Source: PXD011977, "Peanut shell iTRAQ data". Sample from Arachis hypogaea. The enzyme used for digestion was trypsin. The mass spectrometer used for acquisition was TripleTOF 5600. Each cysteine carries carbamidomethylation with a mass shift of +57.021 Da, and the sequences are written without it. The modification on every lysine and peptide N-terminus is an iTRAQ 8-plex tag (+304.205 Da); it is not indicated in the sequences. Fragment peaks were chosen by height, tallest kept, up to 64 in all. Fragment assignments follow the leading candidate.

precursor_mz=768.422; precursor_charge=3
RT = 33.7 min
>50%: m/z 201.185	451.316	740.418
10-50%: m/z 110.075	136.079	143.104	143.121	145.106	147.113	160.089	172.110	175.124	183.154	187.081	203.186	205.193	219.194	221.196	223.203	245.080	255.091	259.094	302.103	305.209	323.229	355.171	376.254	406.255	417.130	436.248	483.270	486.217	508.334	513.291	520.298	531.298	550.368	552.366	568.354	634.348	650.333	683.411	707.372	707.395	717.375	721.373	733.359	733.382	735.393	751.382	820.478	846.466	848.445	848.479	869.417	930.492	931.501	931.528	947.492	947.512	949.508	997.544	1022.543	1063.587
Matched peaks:
451.32 → y1
552.37 → y2
406.26 → b1
520.30 → b2
634.35 → b3
735.39 → b4
848.48 → b5
949.51 → b6
717.38 → b4-H2O
931.53 → b6-H2O
707.40 → a4
820.48 → a5
305.21 → intact tag
Putative IDs:
* TNNTLTIIDSGIGM[Oxidation]TK, probability 99%
Share of listed intensity explained: 26%
Backbone bonds with an ion: 8 of 15
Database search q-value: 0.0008
Neutral mass: 2302.244 Da